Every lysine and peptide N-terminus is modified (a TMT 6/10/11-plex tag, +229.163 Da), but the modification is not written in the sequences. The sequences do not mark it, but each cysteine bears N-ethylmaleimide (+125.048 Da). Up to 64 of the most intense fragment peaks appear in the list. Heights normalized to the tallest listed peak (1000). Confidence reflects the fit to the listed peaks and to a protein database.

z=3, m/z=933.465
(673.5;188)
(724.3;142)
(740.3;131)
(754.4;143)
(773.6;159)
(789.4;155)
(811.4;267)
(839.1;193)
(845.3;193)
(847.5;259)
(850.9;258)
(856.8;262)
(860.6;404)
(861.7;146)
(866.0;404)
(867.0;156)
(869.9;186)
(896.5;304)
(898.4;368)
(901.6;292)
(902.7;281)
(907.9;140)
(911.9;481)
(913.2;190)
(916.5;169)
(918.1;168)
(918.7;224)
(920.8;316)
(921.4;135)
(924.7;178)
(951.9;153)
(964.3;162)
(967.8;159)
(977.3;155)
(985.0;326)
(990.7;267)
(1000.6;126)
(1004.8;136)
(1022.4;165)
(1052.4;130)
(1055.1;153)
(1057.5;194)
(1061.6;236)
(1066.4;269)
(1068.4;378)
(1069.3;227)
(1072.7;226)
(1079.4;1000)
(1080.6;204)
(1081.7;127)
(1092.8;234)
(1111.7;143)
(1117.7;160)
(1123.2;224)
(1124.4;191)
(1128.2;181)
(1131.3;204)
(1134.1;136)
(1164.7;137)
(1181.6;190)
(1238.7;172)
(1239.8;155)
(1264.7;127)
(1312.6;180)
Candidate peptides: {"VMGNDLGYPQQGQLGLSSGETDFR": 0.90}
Molecular formula: C117[13C]4H189N32[15N]O41S
Calculated mass: 2797.3544 Da
Intensity explained: 29%
Protein: Glucocorticoid receptor (Nr3c1, P06537)
Observed mass: 2797.373 Da
Assignments:
y6: 724.3
y7: 811.4
y16^2: 860.6
b14^2: 866.0
y8: 898.4
b7: 916.5
y10: 1068.4
y10+i: 1069.3
b8: 1079.4
b8+i: 1080.6
b20^2: 1131.3
y11: 1181.6
b23^2: 1312.6

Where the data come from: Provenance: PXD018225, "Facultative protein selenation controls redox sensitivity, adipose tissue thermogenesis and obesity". Species: Mus musculus. Digest: trypsin. MS/MS on LTQ Orbitrap Velos, fragmentation by CID. The fragment scans are low resolution (about ±0.5 m/z).